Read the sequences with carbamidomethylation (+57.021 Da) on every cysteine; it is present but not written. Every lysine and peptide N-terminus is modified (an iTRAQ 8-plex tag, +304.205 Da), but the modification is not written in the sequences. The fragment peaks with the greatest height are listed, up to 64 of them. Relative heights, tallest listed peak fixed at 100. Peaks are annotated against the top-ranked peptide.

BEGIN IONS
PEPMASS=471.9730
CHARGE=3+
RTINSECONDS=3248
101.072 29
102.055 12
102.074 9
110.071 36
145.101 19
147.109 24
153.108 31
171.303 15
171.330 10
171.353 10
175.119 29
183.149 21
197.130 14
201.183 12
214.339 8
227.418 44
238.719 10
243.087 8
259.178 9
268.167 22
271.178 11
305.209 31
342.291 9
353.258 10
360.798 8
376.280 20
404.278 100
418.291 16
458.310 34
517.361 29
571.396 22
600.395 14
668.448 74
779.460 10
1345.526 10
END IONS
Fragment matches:
b1	404.278
y6	668.448
y4	458.310
Imm-Q	101.072
y1	175.119
b2	517.361
y5	571.396
int(PLG)	268.167
a1	376.280
b3-18	600.395
y2-17	271.178
Top hit: VLTQPLGLLR (high, 99%)
PTMs: only the fixed ones
Elemental formula: C58[13C]7H116N17[15N]O16
Monoisotopic mass: 1412.9022 Da
Precursor mass error: -3.5 ppm
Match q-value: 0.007
Observed mass: 1412.897 Da
Residues the ladder does not order: T3-Q4, G7-L9

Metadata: Sample organism: Capra hircus. Sample conditions: strain: Anhui white goat; material: ovary; itraq mix: prepubertal and pubertal ovaries. The sample was digested using trypsin. Instrument for these spectra: Q Exactive HF.